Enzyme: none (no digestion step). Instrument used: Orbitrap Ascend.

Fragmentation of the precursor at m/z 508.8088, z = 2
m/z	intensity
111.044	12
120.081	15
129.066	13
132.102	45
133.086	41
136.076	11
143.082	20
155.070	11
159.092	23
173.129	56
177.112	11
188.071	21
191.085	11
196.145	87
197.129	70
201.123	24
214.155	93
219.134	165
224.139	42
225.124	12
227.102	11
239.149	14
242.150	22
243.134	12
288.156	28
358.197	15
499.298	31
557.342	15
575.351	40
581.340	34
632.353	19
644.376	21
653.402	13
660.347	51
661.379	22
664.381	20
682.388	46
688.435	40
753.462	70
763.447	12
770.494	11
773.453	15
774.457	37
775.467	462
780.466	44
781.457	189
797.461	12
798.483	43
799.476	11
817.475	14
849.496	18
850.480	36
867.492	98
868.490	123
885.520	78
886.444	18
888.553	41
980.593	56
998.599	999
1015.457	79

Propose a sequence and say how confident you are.
QLSLRTVSL (confidence 99%)

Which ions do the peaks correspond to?
132.102 → y1+
201.123 → y2-H2O+
214.155 → a2+
219.134 → y2+
224.139 → b2-H2O+
225.124 → b2-NH3+
242.150 → b2+
288.156 → internal TVS
557.342 → y5-H2O+
575.351 → y5+
581.340 → b5-NH3+
682.388 → b6-NH3+
688.435 → y6+
770.494 → a7+
775.467 → y7+
780.466 → b7-H2O+
781.457 → b7-NH3+
798.483 → b7+
868.490 → b8-NH3+
885.520 → b8+
888.553 → y8+

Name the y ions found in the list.
y1, y2, y5, y6, y7 and y8.